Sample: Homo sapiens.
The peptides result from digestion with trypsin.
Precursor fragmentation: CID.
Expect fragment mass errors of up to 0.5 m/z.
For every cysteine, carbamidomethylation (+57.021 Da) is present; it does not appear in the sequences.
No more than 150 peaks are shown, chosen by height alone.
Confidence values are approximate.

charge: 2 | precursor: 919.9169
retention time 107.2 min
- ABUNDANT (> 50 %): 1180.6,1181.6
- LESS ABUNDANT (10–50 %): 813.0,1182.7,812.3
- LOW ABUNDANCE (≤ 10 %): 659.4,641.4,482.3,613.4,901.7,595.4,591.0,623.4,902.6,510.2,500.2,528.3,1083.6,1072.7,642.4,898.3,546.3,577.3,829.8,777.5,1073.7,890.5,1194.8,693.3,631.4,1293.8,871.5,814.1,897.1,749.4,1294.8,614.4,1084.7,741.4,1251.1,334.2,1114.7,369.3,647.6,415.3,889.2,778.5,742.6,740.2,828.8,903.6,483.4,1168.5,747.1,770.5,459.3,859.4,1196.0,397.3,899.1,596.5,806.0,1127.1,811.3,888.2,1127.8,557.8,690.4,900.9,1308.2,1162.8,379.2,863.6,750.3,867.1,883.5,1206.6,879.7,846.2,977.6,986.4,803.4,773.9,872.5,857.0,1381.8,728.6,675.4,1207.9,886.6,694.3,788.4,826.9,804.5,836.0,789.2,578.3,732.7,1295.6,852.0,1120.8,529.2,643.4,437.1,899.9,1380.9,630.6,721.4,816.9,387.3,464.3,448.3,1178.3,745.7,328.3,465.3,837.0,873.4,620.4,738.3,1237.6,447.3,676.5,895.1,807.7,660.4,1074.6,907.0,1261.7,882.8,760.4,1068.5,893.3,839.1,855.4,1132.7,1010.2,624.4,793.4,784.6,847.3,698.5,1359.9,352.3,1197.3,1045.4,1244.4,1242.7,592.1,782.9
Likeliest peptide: [+27.9949]-ISETSLPPDMYECLR (prob. 0.40); or IS[+27.9949]ETSLPPDMYECLR (prob. 0.40)
Too few site-determining ions to place the modification firmly.
Organism: Homo sapiens
What each peak is under the best match:
- b5-H2O, 528.3
- b5-H2O iso1, 529.2
- b5, 546.3
- y4, 577.3
- y4 iso1, 578.3
- y9++, 591.0
- a6, 631.4
- b6-H2O, 641.4
- b6, 659.4
- b6 iso1, 660.4
- y6, 871.5
- y6 iso1, 872.5
- y8, 1083.6
- y8 iso1, 1084.7
- y9, 1180.6
- y9 iso1, 1181.6
- y10, 1293.8
- y10 iso1, 1294.8